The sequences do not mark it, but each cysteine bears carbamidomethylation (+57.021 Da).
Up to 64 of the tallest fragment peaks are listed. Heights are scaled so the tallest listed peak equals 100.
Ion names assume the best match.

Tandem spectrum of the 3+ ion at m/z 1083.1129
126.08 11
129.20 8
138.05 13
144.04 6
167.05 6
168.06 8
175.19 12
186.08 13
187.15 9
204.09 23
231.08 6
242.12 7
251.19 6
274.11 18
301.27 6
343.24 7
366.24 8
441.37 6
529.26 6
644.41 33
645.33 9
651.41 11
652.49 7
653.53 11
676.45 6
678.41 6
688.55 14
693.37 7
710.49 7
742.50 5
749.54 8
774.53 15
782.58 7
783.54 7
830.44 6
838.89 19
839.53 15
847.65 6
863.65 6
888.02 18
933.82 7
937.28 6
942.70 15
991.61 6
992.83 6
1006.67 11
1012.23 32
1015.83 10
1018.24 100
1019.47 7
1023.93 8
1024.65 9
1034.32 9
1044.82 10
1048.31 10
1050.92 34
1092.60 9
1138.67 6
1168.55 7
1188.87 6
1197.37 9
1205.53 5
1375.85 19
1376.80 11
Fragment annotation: [(175.19, "y1 +R"), (678.41, "y5"), (749.54, "y6 +A"), (991.61, "y8 +QN"), (1092.60, "y9 +T"), (1375.85, "y12 +PGE"), (688.55, "y12++"), (942.70, "y16++"), (1006.67, "y17++ +K"), (343.24, "b3 +GER"), (529.26, "b5 +GE"), (644.41, "b6 +D"), (1138.67, "b10-H3PO4"), (888.02, "b15-H3PO4++"), (1050.92, "p-H3PO4+++"), (645.33, "b6 M+1"), (1376.80, "y12 M+1")]
Call: GERGEDS[+79.9663]S[+79.9663]EEKHLEEPGETQNAFLNER (99%)
Mods: phosphorylation on S7 and phosphorylation on S8
Chemical formula: C126H197N39O58P2
Monoisotopic mass: 3246.3140 Da
Backbone bonds with an ion: 11 of 26
From protein: Secretogranin-1 (CHGB, P05060)
Residues: 176-202
Organism: Homo sapiens
Order taken from the database: G1-R3, G4-E5, S7-E10, H12-E15, P16-E18, Q20-N21, F23-E26

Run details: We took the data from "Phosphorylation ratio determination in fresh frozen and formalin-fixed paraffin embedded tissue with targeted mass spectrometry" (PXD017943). Sample: Homo sapiens. Recorded for this sample: material: fresh frozen brain tissue; clinical group: normal brain. Measurements were performed with Orbitrap Fusion Lumos as the instrument. Low-resolution MS/MS; allow 0.5 m/z on fragment masses.